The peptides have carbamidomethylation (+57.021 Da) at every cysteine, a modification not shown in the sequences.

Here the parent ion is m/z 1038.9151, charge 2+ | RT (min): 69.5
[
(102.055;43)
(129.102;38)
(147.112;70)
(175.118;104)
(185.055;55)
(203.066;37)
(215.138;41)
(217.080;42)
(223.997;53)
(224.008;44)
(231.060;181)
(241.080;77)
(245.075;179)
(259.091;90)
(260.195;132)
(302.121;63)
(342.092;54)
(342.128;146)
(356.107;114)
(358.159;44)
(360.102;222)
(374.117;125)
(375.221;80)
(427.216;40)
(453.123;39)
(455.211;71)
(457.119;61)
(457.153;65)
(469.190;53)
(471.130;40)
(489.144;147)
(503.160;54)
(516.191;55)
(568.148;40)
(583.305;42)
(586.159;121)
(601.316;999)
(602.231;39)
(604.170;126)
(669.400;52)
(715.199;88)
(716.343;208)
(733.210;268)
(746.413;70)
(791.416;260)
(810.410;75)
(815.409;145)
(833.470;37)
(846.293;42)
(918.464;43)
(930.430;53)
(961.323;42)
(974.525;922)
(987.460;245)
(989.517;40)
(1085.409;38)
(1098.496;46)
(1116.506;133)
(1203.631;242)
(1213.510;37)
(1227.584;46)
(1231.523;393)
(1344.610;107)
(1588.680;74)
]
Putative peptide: DDEEDEIDEGDVDPEDLK
Confidence: firm, 99%
Modified residues: none
Calculated monoisotopic mass: 2075.8179 Da
Error: -1.1 ppm
Explained intensity: 68%
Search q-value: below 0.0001
Order taken from the database: P14-E15
Explained peaks:
mz,ion
102.055,immonium E
129.102,y1-18
147.112,y1
203.066,a2
217.080,int DE-28
231.060,b2
241.080,int EE-18
245.075,int DE
259.091,int EE
260.195,y2
342.092,b3-18
342.128,int DPE
356.107,int DEE-18
358.159,int DEI
360.102,b3
374.117,int DEE
375.221,y3
455.211,int PEDL
457.153,int DPED
471.130,b4-18
489.144,b4
503.160,int EEDE
583.305,y5-18
586.159,b5-18
601.316,y5
604.170,b5
715.199,b6-18
716.343,y6
733.210,b6
815.409,y7
846.293,b7
930.430,y8
961.323,b8
987.460,y9
1098.496,y10-18
1116.506,y10
1213.510,y11-18
1231.523,y11
1344.610,y12
1588.680,y14

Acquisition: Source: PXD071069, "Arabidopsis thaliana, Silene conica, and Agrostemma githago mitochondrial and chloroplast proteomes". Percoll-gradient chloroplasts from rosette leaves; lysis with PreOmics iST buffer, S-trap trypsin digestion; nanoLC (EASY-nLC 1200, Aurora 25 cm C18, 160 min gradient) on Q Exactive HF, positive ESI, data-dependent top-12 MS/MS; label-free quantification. Sample details: organism: Arabidopsis thaliana; strain: Col-0; material: purified chloroplasts from rosette leaves; time: about 9 weeks after sowing; medium: potting mix, short day (10 h light); extract: PreOmics iST lysis, S-trap tryptic digest. The protease used was trypsin. The peptide ions were fragmented by HCD; the mass spectrometer was Q Exactive HF.